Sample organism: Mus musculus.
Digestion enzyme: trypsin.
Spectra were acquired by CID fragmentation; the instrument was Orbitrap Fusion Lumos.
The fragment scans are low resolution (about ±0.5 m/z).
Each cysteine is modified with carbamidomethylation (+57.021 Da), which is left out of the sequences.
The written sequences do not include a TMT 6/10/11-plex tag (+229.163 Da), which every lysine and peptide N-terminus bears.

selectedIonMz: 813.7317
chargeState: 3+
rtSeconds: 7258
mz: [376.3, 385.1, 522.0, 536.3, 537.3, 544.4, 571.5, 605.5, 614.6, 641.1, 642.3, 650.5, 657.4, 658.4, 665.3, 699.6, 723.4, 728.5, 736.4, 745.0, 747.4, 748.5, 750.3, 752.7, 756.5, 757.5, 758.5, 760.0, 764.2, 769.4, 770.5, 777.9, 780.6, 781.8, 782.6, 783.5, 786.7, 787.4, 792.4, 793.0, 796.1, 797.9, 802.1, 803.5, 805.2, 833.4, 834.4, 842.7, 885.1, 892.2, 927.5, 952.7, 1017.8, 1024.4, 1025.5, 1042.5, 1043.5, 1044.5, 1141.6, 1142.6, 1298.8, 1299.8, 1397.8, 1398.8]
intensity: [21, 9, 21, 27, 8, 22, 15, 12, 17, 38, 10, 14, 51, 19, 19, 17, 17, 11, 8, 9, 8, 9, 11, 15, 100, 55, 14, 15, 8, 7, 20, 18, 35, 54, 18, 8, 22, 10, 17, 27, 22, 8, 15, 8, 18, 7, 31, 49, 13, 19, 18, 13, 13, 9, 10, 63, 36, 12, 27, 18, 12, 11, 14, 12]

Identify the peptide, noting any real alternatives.
GSGIIVGPDDSAVDM(+15.99)DECK
Est. probability: 99%
Alternatives: nothing close

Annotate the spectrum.
756.5 b_6, 1042.5 y_6, 757.5 b_6 13C, 657.4 b_5, 842.7 y_13²⁺, 641.1 b_12-H2O²⁺, 1043.5 y_6 13C, 780.6 y_4, 1141.6 y_7, 536.3 y_2, 544.4 b_4, 376.3 y_1, 522.0 y_6²⁺, 658.4 b_5 13C, 892.2 y_14²⁺, 665.3 y_3, 1142.6 y_7 13C, 927.5 y_5, 614.6 b_11²⁺, 699.6 b_13²⁺, 1397.8 b_13, 650.5 y_9²⁺, 952.7 b_17²⁺, 1398.8 b_13 13C, 1298.8 b_12, 605.5 b_11-H2O²⁺, 1299.8 b_12 13C, 1025.5 b_9, 537.3 y_2 13C, 833.4 y_13-H2O²⁺

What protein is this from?
Fibrillin-1 (Fbn1, Q61554), residues 2116 to 2134.

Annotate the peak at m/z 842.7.
Peak m/z 842.7 -> y_13²⁺: the last 13 residues (GPDDSAVDMDECK), charge 2+.